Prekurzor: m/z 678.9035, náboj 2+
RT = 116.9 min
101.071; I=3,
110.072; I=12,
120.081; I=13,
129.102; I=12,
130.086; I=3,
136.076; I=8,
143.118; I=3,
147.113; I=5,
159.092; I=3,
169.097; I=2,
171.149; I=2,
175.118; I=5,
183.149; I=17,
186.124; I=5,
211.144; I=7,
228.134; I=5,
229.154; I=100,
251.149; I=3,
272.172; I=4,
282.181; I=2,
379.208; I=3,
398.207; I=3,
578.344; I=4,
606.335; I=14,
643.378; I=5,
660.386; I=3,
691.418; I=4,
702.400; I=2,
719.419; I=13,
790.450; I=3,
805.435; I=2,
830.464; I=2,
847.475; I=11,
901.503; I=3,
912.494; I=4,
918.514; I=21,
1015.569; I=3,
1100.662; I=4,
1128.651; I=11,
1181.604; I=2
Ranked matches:
1. LNLQHIQAPLPL 0.99
PTMs: none
Chemical formula: C63H105N17O16
Matched intensity: 66%
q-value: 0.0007
Cleavage: one end was not made by the enzyme
Residues whose order the peaks leave open: L1-N2, L3-H5, P11-L12
Annotation: 101.07 immonium Q; 110.07 immonium H; 169.10 int(AP); 211.14 y2-H2O; 228.13 b2; 229.15 y2; 251.15 int(HI); 282.18 int(APL); 379.21 int(LQH); 578.34 a5; 606.34 b5; 702.40 b6-NH3; 719.42 b6; 847.48 b7; 918.51 b8; 1015.57 b9; 1100.66 a10; 1128.65 b10

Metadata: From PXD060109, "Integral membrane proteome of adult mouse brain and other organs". The biological material was derived from Mus musculus. Sample details: genotype: wild type; material: kidney; extract: integral membrane fraction (carbonate-extracted); time: adult. Proteins were cut into peptides with trypsin.